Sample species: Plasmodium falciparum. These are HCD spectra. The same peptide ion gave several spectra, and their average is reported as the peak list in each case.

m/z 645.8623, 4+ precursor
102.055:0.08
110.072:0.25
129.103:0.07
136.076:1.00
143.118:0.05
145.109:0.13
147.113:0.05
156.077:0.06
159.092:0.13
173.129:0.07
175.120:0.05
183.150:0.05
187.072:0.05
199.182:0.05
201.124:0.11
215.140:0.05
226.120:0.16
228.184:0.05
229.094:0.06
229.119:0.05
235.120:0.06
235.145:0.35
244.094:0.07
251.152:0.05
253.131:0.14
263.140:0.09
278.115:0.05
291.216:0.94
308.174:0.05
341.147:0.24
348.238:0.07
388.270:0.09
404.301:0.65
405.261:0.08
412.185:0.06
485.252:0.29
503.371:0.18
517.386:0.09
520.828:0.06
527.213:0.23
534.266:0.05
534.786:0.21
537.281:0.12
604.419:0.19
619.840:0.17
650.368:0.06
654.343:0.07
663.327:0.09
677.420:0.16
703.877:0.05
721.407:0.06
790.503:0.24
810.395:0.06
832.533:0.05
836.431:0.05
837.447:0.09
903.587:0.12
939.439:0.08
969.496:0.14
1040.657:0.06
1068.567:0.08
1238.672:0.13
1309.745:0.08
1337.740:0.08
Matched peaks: 291.216: y1+; 404.301: y2+; 503.371: y3+; 604.419: y4+; 832.533: y6+; 969.496: b6+; 485.252: b6++; 1068.567: b7+; 534.786: b7++; 1238.672: b9+; 619.840: b9++; 1337.740: b10+; 1309.745: a10+; 173.129: internal TV-CO; 187.072: internal DA; 201.124: internal TV; 215.140: internal LT; 226.120: internal PQ; 229.119: internal EV; 244.094: internal QD; 278.115: internal NY; 341.147: internal PQD; 412.185: internal PQDA; 527.213: internal PQDAD; 102.055: immonium E; 136.076: immonium Y; 145.109: intact tag
Peptide matches: {"[iTRAQ4plex]-RVNYYEVLGVPQDADLTVIK[iTRAQ4plex]": "confident, 99%"}
Elemental formula: C112[13C]6H190N28[15N]2O34 | Theoretical neutral mass: 2579.4203 Da | Order taken from the database: R1-E6, L8-G9, P11-A14, D15-L16